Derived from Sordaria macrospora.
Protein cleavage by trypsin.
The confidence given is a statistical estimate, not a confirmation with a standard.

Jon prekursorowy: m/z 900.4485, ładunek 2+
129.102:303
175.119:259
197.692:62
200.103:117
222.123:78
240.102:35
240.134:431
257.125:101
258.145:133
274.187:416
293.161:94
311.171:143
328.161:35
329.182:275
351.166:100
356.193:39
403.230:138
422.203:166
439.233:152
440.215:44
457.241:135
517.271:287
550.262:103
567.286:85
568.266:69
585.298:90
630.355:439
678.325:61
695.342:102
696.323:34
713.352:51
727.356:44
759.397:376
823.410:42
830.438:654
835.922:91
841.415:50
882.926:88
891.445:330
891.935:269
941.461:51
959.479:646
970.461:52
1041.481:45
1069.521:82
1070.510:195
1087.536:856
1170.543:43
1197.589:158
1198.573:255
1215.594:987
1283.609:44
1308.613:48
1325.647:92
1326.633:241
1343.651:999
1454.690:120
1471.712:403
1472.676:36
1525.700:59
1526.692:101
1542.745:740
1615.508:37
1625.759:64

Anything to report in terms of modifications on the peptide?
Nope.

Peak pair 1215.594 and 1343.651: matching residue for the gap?
The gap amounts to 128.057; the matching residue is glutamine (Q) at residue mass 128.059.

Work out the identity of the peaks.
[(175.119, "y1"), (200.103, "internal-AQ"), (240.134, "b2-H2O"), (257.125, "internal-QQ"), (258.145, "b2"), (274.187, "y2"), (311.171, "b3-H2O"), (328.161, "internal-AQQ"), (329.182, "b3"), (403.230, "y3"), (439.233, "b4-H2O"), (440.215, "b4-NH3"), (457.241, "b4"), (517.271, "y4"), (567.286, "b5-H2O"), (568.266, "b5-NH3"), (585.298, "b5"), (630.355, "y5"), (695.342, "b6-H2O"), (696.323, "b6-NH3"), (713.352, "b6"), (727.356, "y12-H2O 2+"), (759.397, "y6"), (823.410, "b7-H2O"), (830.438, "y7"), (835.922, "y14 2+"), (841.415, "b7"), (891.445, "precursor-H2O 2+"), (891.935, "precursor-NH3 2+"), (941.461, "y8-H2O"), (959.479, "y8"), (970.461, "b8"), (1069.521, "y9-H2O"), (1070.510, "y9-NH3"), (1087.536, "y9"), (1170.543, "b10"), (1197.589, "y10-H2O"), (1198.573, "y10-NH3"), (1215.594, "y10"), (1283.609, "b11"), (1325.647, "y11-H2O"), (1326.633, "y11-NH3"), (1343.651, "y11"), (1454.690, "y12-NH3"), (1471.712, "y12"), (1526.692, "b13"), (1542.745, "y13"), (1625.759, "b14")]

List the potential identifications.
{"EKAQQQQEAELNEVR": "99%"}

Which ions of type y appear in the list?
y1, y2, y3, y4, y5, y6, y7, y8, y9, y10, y11, y12, y13 and y14.